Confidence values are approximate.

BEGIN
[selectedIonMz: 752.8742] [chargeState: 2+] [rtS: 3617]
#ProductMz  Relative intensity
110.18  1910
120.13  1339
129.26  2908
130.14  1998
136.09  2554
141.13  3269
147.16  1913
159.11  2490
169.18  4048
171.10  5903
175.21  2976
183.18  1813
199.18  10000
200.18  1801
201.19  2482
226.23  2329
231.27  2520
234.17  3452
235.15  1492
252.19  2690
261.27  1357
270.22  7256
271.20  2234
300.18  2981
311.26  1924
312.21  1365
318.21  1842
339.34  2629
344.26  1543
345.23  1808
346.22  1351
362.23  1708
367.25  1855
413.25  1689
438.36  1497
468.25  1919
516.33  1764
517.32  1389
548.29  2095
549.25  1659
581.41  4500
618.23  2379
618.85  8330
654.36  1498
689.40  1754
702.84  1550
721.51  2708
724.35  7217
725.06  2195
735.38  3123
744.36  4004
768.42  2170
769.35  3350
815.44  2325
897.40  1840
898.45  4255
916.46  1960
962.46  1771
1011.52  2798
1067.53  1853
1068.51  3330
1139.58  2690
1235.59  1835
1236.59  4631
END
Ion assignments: 129.26 is y(1)-H2O; 136.09 is imm. Y; 147.16 is y(1); 159.11 is imm. W; 171.10 is a(2); 199.18 is b(2); 234.17 is y(2); 252.19 is b(3)-H2O; 270.22 is b(3); 339.34 is a(4); 344.26 is y(3)-H2O; 345.23 is y(3)-NH3; 362.23 is y(3); 367.25 is b(4); 438.36 is b(5); 548.29 is y(4); 744.36 is prec-H2O 2+; 768.42 is y(6); 897.40 is y(7); 1067.53 is y(9); 1235.59 is y(11)
Best hit: TPAPAGLEGYWQSK
How sure: near certain
Molecular formula: C69H101N17O21
Calculated mass: 1503.7358 Da
Error: -1.3 ppm
Bond coverage: 10 of 13
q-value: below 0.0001
Observed mass: 1503.734 Da

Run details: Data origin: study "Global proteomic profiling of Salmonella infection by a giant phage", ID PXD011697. The sample was obtained from Salmonella phage SPN3US. Conditions of this sample: material: cells; medium: M9CA medium with glucose. Proteins were digested with trypsin. MS used: Orbitrap Fusion Lumos. The fragment scans are low resolution (about ±0.5 m/z).